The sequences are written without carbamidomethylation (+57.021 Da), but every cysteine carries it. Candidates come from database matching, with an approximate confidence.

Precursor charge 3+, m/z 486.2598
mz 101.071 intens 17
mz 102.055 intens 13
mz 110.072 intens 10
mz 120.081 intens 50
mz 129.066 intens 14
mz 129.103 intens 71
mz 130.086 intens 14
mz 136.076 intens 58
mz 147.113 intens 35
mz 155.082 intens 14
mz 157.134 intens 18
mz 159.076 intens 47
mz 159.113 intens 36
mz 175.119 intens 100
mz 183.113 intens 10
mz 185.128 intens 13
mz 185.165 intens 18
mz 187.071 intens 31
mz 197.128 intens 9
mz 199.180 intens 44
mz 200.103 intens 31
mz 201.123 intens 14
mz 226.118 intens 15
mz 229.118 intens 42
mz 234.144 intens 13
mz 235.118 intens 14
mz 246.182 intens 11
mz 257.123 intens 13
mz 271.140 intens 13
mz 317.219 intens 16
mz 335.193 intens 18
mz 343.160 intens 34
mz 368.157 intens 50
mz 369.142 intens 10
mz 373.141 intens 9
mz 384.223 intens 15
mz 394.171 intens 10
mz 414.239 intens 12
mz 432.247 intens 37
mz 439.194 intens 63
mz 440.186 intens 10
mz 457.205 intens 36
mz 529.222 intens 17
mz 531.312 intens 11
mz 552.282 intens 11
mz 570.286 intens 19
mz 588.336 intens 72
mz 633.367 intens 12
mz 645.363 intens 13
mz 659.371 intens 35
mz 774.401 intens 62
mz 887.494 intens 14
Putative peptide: EGAQALIDAGVDAVK (confident, 99%)
Modifications: none
Calculated monoisotopic mass: 1455.7569 Da
Mass error: +0.4 ppm
Matched intensity: 67%
Bonds covered: 11 of 14
Annotation: 588.336 is y6; 129.103 is y1-H2O; 439.194 is b5-H2O; 774.401 is y8; 368.157 is b4-H2O; 159.076 is a2; 229.118 is internal-ID; 432.247 is y4; 159.113 is y3 2+; 457.205 is b5; 147.113 is y1; 659.371 is y7; 343.160 is internal-DAGV; 200.103 is internal-AQ; 187.071 is b2; 570.286 is b6; 157.134 is internal-AL-CO; 101.071 is Imm-Q; 317.219 is y3; 384.223 is internal-AQAL; 201.123 is internal-ID-CO; 129.066 is internal-GA; 130.086 is y1-NH3; 102.055 is a1; 185.128 is internal-AL; 257.123 is internal-GAQ; 271.140 is internal-AQA; 414.239 is y4-H2O; 246.182 is y2; 531.312 is y5; 552.282 is b6-H2O; 369.142 is b4-NH3

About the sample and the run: The analysed material came from Microbacterium sp. Sample details: strain: HG3. The proteins underwent trypsin digestion. Instrument of acquisition: Q Exactive HF.